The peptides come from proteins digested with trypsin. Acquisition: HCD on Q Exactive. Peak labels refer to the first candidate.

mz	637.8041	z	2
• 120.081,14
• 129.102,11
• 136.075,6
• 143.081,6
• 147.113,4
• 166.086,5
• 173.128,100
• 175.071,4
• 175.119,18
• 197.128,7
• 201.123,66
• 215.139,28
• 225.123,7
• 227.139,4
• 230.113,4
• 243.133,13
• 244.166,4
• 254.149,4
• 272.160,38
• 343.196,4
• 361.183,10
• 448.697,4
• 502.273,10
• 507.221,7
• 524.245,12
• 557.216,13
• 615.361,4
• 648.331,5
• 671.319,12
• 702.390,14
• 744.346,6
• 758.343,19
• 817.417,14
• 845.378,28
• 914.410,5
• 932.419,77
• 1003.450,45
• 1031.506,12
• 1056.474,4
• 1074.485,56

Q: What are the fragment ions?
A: 175.12: y1 +R, 361.18: y3 +GQ[+0.9840], 524.25: y4 +Y, 671.32: y5 +F, 758.34: y6 +S, 845.38: y7 +S, 932.42: y8 +S, 1003.45: y9 +A, 1074.49: y10 +A, 201.12: b2 +SL, 272.16: b3 +A, 343.20: b4 +A, 507.22: y4-NH3, 1056.47: y10-H2O, 254.15: b3-H2O, 173.13: a2, 244.17: a3, 143.08: int. AA, 175.07: int. SS, 230.11: int. AAS, 120.08: imm(F), 136.08: imm(Y)

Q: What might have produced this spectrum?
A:
#1 SLAASSSFYGQ[+0.9840]R, probability 98%

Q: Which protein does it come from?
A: Mannosyl-oligosaccharide glucosidase (MOGS, Q13724), residues 730 to 741.

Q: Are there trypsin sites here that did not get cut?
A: Missed cleavages: none.

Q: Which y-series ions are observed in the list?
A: y1, y3, y4, y5, y6, y7, y8, y9 and y10.

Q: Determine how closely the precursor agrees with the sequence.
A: Theoretical m/z 637.8042; mass error -0.2 ppm.